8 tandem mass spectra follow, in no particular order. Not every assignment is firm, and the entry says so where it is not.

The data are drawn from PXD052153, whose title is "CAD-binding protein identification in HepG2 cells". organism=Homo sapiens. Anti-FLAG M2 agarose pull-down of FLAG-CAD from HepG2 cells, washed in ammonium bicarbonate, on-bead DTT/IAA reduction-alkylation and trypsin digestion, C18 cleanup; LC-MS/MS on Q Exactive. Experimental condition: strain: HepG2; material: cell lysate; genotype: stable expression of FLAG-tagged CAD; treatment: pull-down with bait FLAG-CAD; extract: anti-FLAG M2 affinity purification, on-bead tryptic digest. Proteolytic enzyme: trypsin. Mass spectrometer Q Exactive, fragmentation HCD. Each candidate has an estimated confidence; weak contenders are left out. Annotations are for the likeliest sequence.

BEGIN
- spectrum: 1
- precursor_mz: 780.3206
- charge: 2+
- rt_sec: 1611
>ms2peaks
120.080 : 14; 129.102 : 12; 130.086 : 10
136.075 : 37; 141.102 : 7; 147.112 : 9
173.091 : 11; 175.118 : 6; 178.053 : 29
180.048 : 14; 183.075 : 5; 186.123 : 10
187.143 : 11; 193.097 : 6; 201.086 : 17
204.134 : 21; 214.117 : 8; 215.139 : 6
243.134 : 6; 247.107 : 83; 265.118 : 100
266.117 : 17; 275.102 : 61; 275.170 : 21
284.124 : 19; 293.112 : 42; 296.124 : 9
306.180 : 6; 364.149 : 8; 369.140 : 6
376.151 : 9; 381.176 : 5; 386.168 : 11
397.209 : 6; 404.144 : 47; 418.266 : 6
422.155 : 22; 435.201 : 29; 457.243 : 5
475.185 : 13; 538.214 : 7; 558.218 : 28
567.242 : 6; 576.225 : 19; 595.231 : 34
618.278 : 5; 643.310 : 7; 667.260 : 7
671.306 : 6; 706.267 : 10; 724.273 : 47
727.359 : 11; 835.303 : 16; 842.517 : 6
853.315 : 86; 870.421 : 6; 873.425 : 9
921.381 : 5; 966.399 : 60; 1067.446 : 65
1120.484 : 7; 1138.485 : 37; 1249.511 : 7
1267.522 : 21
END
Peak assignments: no ion series assigned
First choice: unassigned
Precursor neutral mass: 1558.627 Da

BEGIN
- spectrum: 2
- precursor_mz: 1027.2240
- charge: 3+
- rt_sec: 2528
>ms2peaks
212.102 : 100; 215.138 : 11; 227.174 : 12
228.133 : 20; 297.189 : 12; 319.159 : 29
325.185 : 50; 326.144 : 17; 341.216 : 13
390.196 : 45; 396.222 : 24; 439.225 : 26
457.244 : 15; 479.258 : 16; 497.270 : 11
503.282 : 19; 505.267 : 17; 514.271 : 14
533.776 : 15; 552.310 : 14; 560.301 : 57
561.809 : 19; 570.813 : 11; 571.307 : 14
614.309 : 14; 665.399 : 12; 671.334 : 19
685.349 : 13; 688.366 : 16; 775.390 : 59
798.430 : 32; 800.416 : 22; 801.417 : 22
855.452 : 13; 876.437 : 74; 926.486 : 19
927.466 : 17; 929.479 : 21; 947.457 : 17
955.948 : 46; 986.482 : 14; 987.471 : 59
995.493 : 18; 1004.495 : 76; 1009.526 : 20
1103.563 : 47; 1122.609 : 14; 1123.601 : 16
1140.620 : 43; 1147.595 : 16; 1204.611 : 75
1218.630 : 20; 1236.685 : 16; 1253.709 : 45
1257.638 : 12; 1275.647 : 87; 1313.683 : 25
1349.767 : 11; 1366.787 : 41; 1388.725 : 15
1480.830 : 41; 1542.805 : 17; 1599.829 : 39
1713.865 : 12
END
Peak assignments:
y2: 319.159
y3: 390.196
y4: 503.282
y5: 560.301
y6: 688.366
y7: 775.390
y8: 876.437
y9: 1004.495
y10: 1103.563
y11: 1204.611
y12: 1275.647
y13: 1388.725
y15: 1599.829
y15²⁺: 800.416
y16: 1713.865
b5: 571.307
b6: 685.349
b7: 798.430
b8: 926.486
b9²⁺: 514.271
b10: 1140.620
b10²⁺: 570.813
b11: 1253.709
b12: 1366.787
b13: 1480.830
y6-NH3: 671.334
y9-H2O: 986.482
y9-NH3: 987.471
y12-H2O: 1257.638
b9-H2O: 1009.526
b9-H2O²⁺: 505.267
b10-H2O: 1122.609
b10-NH3: 1123.601
b10-H2O²⁺: 561.809
b11-NH3: 1236.685
b12-NH3: 1349.767
NP internal: 212.102
TL internal: 215.138
LL internal: 227.174
NI internal: 228.133
INP internal: 325.185
NPN internal: 326.144
LIN internal: 341.216
PNIA internal: 396.222
INPN internal: 439.225
PNIAT internal: 497.270
First choice: ALKEENIQTLLINPNIATVQTSQGLAD(+57.02)K
Confidence: 0.65
Runners-up: ALKEENIQTLLINPNIATVQTSQGLADK(+57.02) (0.10)
These differ only in where the modification sits.
Precursor neutral mass: 3078.650 Da

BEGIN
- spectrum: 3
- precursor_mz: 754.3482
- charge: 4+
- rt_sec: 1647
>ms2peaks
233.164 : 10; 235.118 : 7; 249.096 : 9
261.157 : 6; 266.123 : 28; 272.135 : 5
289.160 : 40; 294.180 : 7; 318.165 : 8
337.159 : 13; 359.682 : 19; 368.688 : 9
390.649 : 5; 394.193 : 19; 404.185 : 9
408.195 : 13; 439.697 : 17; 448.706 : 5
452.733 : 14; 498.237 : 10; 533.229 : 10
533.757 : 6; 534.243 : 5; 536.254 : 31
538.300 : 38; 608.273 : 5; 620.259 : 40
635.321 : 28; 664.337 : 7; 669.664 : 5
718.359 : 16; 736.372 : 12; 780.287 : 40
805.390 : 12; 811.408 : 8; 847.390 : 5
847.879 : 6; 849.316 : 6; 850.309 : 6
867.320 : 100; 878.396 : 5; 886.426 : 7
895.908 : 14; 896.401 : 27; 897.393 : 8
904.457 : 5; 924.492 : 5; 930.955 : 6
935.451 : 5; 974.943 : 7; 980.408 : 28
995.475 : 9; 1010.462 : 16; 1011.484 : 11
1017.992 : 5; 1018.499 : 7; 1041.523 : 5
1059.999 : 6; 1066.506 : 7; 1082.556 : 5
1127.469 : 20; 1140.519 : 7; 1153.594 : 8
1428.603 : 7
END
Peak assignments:
y2: 289.160
y3: 404.185
y4: 533.229
y5: 620.259
y6: 780.287
y6²⁺: 390.649
y7: 867.320
y8: 980.408
y9: 1127.469
y12: 1428.603
y14²⁺: 847.390
y15²⁺: 895.908
y17²⁺: 974.943
y18²⁺: 1010.462
y19²⁺: 1059.999
b2: 266.123
b3: 337.159
b4: 408.195
b5: 536.254
b6: 635.321
b6²⁺: 318.165
b7: 736.372
b7²⁺: 368.688
b8: 896.401
b8²⁺: 448.706
b9: 995.475
b9²⁺: 498.237
b10: 1066.506
b10²⁺: 533.757
b19²⁺: 1017.992
y2-NH3: 272.135
y7-H2O: 849.316
y7-NH3: 850.309
b7-H2O: 718.359
b7-H2O²⁺: 359.682
b8-H2O: 878.396
b8-H2O²⁺: 439.697
b18-H2O²⁺: 935.451
FL-CO internal: 233.164
PH internal: 235.118
FL internal: 261.157
PHKDSV internal: 664.337
b19²⁺ isotope: 1018.499
First choice: (+57.02)-AHAAQVTC(+57.02)VAASPHKDSVFLSC(+57.02)SEDNR
Confidence: 0.55
Runners-up: AH(+57.02)AAQVTC(+57.02)VAASPHKDSVFLSC(+57.02)SEDNR (0.15)
These differ only in where the modification sits.
Precursor neutral mass: 3013.364 Da

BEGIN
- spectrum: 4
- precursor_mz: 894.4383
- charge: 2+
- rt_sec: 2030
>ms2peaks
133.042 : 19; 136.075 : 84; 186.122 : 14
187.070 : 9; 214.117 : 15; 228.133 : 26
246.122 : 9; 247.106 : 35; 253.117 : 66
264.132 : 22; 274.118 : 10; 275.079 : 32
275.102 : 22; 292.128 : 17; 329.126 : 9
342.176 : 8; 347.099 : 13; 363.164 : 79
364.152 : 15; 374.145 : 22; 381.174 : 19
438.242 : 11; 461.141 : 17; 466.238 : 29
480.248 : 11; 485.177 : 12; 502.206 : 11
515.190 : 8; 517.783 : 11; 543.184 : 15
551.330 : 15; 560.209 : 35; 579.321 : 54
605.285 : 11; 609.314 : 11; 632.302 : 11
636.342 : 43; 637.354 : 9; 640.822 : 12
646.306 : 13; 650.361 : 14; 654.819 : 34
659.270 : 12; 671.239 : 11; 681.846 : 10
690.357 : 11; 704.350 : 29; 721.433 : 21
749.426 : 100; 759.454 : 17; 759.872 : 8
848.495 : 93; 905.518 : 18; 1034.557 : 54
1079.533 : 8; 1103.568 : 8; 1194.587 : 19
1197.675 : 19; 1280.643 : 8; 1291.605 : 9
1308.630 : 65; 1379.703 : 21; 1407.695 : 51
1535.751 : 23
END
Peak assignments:
y2: 253.117
y3: 381.174
y4: 480.248
b4: 466.238
b5: 579.321
b6: 636.342
b7: 749.426
b8: 848.495
b9: 905.518
b10: 1034.557
b10²⁺: 517.783
b11: 1194.587
b12: 1308.630
b12²⁺: 654.819
b13: 1407.695
b13²⁺: 704.350
b14: 1535.751
y3-H2O: 363.164
y3-NH3: 364.152
b12-NH3: 1291.605
b12-NH3²⁺: 646.306
b14-NH3²⁺: 759.872
a4: 438.242
a5: 551.330
a7: 721.433
a13: 1379.703
NV-CO internal: 186.122
GE internal: 187.070
NV internal: 214.117
VQ internal: 228.133
QY-CO internal: 264.132
C(+57.02)N internal: 275.079
QY internal: 292.128
NVQ internal: 342.176
GEC(+57.02) internal: 347.099
C(+57.02)NV internal: 374.145
GEC(+57.02)N internal: 461.141
C(+57.02)NVQ internal: 502.206
immonium C(cam): 133.042
immonium Y: 136.075
First choice: VTQHLGIVGEC(+57.02)NVQYA
Confidence: 0.99
Runners-up: n/a
Error: -2.9 ppm
Precursor neutral mass: 1786.862 Da

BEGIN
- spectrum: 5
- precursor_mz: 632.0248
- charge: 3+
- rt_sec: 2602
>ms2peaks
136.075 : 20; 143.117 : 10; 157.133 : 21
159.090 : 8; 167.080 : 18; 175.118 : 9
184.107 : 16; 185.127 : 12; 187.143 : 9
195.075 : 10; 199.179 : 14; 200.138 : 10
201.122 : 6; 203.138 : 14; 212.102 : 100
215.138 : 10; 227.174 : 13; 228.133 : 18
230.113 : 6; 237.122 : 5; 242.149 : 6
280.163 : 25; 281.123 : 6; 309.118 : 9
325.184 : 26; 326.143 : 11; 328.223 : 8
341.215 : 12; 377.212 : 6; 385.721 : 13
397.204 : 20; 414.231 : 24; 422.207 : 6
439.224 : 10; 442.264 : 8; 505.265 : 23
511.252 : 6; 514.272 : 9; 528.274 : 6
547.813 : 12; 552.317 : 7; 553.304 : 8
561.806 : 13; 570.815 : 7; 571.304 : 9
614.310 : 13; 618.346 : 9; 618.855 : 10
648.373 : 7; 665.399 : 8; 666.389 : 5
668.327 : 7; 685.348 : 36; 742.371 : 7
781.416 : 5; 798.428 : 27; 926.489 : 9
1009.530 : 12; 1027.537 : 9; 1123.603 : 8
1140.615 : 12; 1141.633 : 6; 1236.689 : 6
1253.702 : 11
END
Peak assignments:
y2: 203.138
y4: 414.231
y5: 528.274
b2: 185.127
b4: 442.264
b5: 571.304
b6: 685.348
b7: 798.428
b8: 926.489
b9: 1027.537
b9²⁺: 514.272
b10: 1140.615
b10²⁺: 570.815
b11: 1253.702
y4-NH3: 397.204
y5-NH3: 511.252
b6-NH3: 668.327
b9-H2O: 1009.530
b9-H2O²⁺: 505.265
b10-NH3: 1123.603
b10-H2O²⁺: 561.806
b11-H2O²⁺: 618.346
a2: 157.133
NP-CO internal: 184.107
TL-CO internal: 187.143
LL-CO internal: 199.179
NI-CO internal: 200.138
NP internal: 212.102
TL internal: 215.138
LL internal: 227.174
NI internal: 228.133
QT internal: 230.113
IQ internal: 242.149
INP internal: 325.184
NPN internal: 326.143
TLL internal: 328.223
LIN internal: 341.215
INPN internal: 439.224
First choice: ALKEENIQTLLINPNIA
Confidence: 0.99
Runners-up: n/a
Error: -2.4 ppm
Precursor neutral mass: 1893.053 Da

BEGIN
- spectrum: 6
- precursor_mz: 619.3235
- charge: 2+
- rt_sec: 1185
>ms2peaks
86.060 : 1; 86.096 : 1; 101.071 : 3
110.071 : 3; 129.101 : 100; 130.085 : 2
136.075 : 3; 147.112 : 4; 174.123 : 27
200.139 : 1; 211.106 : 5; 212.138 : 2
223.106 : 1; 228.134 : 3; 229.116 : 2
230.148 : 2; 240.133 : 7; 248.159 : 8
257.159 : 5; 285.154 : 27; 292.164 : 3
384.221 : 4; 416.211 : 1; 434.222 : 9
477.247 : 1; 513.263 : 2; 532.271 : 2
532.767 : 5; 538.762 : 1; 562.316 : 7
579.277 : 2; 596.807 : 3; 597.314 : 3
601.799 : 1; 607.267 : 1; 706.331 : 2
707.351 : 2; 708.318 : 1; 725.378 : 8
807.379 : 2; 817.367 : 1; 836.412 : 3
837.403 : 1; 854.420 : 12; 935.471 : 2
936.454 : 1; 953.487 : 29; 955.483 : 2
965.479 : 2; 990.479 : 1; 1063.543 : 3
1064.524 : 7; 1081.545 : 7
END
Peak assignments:
y1: 147.112
y2: 248.159
y4: 434.222
y5: 562.316
y6: 725.378
y7: 854.420
y8: 953.487
y8²⁺: 477.247
y9: 1081.545
b2: 285.154
b3: 384.221
b4: 513.263
b8: 990.479
y1-NH3: 130.085
y2-H2O: 230.148
y4-H2O: 416.211
y7-H2O: 836.412
y8-H2O: 935.471
y8-NH3: 936.454
y9-H2O: 1063.543
y9-NH3: 1064.524
y9-H2O²⁺: 532.271
y9-NH3²⁺: 532.767
a1: 129.101
a2: 257.159
QV-CO internal: 200.139
VE-H2O internal: 211.106
QV internal: 228.134
VE internal: 229.116
YK internal: 292.164
immonium Q: 101.071
immonium Y: 136.075
First choice: (+57.02)-VQVEYKGETK
Confidence: 0.85
Runners-up: n/a
Error: -2.1 ppm
Precursor neutral mass: 1236.632 Da

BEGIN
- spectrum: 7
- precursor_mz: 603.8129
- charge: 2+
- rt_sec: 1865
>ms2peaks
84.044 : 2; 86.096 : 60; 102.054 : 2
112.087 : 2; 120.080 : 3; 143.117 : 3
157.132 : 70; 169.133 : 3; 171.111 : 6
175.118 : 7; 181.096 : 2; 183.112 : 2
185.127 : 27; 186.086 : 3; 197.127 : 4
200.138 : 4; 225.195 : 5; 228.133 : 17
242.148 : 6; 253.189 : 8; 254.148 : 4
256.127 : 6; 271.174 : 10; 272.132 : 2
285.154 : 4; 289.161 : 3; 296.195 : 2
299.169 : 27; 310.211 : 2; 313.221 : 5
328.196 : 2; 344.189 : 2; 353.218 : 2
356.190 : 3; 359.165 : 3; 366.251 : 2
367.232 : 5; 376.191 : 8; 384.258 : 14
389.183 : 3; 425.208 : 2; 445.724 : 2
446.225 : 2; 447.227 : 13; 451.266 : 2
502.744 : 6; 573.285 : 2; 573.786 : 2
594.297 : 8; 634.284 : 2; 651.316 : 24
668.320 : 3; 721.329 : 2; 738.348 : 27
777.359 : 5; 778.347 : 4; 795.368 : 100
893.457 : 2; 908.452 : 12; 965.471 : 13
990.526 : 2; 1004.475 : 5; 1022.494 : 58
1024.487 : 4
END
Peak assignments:
y1: 175.118
y2: 289.161
y3: 376.191
y4: 447.227
y5: 594.297
y6: 651.316
y7: 738.348
y8: 795.368
y9: 908.452
y10: 965.471
y11: 1022.494
b2: 185.127
b3: 242.148
b4: 299.169
y2-NH3: 272.132
y3-NH3: 359.165
y6-NH3: 634.284
y8-H2O: 777.359
y8-NH3: 778.347
y8-H2O²⁺: 389.183
y9-H2O²⁺: 445.724
y11-H2O: 1004.475
y11-H2O²⁺: 502.744
b6-H2O: 451.266
a2: 157.132
a4: 271.174
LG-CO internal: 143.117
LG internal: 171.111
LGG internal: 228.133
GGLG internal: 285.154
immonium L/I: 86.096
immonium R-NH3: 112.087
immonium F: 120.080
y9-H2O²⁺ isotope: 446.225
First choice: ALGGLGSGFASNR
Confidence: 0.99
Runners-up: n/a
Error: -3.3 ppm
Precursor neutral mass: 1205.611 Da

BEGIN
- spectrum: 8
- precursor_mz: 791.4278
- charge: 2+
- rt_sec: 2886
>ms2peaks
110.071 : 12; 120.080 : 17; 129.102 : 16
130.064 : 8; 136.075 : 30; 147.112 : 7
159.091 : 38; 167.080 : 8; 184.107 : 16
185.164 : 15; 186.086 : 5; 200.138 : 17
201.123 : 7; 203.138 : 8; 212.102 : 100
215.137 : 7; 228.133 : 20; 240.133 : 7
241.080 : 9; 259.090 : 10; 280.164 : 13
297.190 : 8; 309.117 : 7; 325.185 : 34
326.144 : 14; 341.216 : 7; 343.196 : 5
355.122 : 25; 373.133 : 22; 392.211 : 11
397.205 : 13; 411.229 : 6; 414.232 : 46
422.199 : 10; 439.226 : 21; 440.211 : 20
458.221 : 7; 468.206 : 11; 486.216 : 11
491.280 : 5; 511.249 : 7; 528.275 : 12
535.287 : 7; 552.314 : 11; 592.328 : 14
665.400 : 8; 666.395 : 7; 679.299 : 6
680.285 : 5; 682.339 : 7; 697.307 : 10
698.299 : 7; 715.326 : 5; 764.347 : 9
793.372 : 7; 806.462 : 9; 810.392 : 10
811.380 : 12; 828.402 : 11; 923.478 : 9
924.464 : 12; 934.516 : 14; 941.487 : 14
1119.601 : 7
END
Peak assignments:
y2: 203.138
y4: 414.232
y5: 528.275
b2: 259.090
b3: 373.133
b4: 486.216
b6: 715.326
b7: 828.402
b8: 941.487
y4-NH3: 397.205
y5-NH3: 511.249
b2-H2O: 241.080
b3-H2O: 355.122
b4-H2O: 468.206
b6-H2O: 697.307
b6-NH3: 698.299
b7-H2O: 810.392
b7-NH3: 811.380
b8-H2O: 923.478
b8-NH3: 924.464
a4: 458.221
INP internal: 325.185
NPN internal: 326.144
LIN internal: 341.216
IQT internal: 343.196
INPN internal: 439.226
First choice: EENIQTLLINPNIA
Confidence: 0.99
Runners-up: n/a
Error: +0.0 ppm
Precursor neutral mass: 1580.841 Da